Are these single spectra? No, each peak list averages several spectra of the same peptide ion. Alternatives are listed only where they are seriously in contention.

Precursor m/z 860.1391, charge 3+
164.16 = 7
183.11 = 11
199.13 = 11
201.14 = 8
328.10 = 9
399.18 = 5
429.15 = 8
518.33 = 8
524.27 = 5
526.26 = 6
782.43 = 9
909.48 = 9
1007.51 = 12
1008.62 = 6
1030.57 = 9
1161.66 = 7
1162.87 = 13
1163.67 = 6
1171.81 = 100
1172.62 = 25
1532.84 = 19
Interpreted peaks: 518.33 -> y5, 1007.51 -> y10, 1532.84 -> y15, 1171.81 -> y22++, 399.18 -> b7++, 909.48 -> b8, 524.27 -> b9++, 782.43 -> b22+++, 1162.87 -> y22-H2O++, 1008.62 -> y10 M+1
Interpretation: VHPTFTLLHPTEVVVAFTAINGSK
Confidence in the match: 0.90
Formula: C120H188N30O33 | Calculated mass: 2577.3955 Da | Matched intensity: 63% | Bond coverage: 7 of 23 | Residues whose order the peaks leave open: V1-H2, P3-L7, P10-V14, V15-A19, I20-G22, S23-K24

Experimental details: The biological source of the sample is Zea mays. Precursor fragmentation: HCD. The fragment scans are low resolution (about ±0.5 m/z).